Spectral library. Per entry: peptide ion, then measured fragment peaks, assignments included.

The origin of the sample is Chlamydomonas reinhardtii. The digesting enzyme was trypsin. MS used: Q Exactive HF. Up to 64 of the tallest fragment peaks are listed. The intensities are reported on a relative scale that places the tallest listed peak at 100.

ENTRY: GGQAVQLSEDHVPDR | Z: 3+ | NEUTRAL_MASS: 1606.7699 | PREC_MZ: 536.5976
954.427	100 "y8+";
1177.551	62 "y10-H2O+";
1067.511	55 "y9+";
299.062	44;
387.198	43 "y3+";
623.322	33 "y5+";
738.355	33 "y6+";
803.458	29;
733.405	24;
534.259	22 "y9++";
730.375	22;
698.379	19;
901.498	18;
136.076	17;
129.102	17;
693.284	14;
477.720	13 "y8++";
845.470	13;
877.431	12;
175.119	12 "y1+";
415.037	12;
266.124	11;
249.159	11;
702.394	11;
792.362	11;
486.266	10 "y4+";
1608.917	10;
560.299	8;
722.335	8;
512.282	8;
645.325	7;
243.109	7 "b3+";
610.308	6;
502.204	6;
479.220	6;
359.028	6;
452.182	5;
383.240	5;
368.192	5;
195.089	5;
344.978	5;
110.072	5 "immonium H";
171.113	5 "int(AV)";
101.071	5 "immonium Q";
228.134	5 "int(VQ)";
314.145	4 "b4+";
477.254	4;
147.112	4;
497.873	4;
299.171	4 "int(QAV)";
269.125	4;
226.119	4;
143.118	4 "int(AV-CO)";
277.154	3;
167.055	3;
288.203	3;
297.157	3;
366.175	3;
329.183	3 "int(QLS)";
1054.464	3;
247.107	3;
261.157	3;
327.165	3;
637.247	3
Chance of being right: 0.99